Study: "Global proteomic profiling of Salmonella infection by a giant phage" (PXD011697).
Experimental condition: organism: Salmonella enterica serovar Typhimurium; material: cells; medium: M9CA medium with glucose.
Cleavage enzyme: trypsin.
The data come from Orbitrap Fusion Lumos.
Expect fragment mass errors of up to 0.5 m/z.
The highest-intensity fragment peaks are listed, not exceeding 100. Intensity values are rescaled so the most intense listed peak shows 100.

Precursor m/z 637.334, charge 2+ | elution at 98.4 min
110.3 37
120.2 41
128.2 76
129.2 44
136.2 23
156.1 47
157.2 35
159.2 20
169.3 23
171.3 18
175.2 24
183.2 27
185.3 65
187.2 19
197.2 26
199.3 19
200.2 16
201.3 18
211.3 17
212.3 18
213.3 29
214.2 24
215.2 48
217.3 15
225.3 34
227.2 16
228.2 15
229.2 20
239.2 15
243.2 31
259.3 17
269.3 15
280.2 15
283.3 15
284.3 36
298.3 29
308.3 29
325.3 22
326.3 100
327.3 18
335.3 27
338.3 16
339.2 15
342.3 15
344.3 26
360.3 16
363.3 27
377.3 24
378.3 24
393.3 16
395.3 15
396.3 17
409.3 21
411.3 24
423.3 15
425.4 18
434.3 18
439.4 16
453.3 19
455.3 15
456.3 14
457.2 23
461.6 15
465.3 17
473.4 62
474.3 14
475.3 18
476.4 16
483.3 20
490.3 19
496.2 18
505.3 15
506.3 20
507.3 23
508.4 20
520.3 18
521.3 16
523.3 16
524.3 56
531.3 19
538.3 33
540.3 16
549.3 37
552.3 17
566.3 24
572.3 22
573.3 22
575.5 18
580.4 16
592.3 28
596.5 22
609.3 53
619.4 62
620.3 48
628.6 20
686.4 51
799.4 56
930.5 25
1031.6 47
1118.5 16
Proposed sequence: (ac)-LSTMLNVFGLH
Probability: 80%
Alternative assignments: none
Peak assignments:
| m/z | ion |
|---|---|
| 110.3 | imm(H) |
| 120.2 | imm(F) |
| 128.2 | a1 |
| 156.1 | y1 or b1 |
| 215.2 | a2 |
| 243.2 | b2 |
| 269.3 | y2 |
| 326.3 | y3 |
| 344.3 | b3 |
| 457.2 | b4-H2O |
| 473.4 | y4 |
| 474.3 | y4 M+1 |
| 475.3 | b4 |
| 572.3 | y5 |
| 628.6 | parent-H2O²⁺ |
| 686.4 | y6 |
| 799.4 | y7 |
| 930.5 | y8 |
| 1031.6 | y9 |
| 1118.5 | y10 or b10 |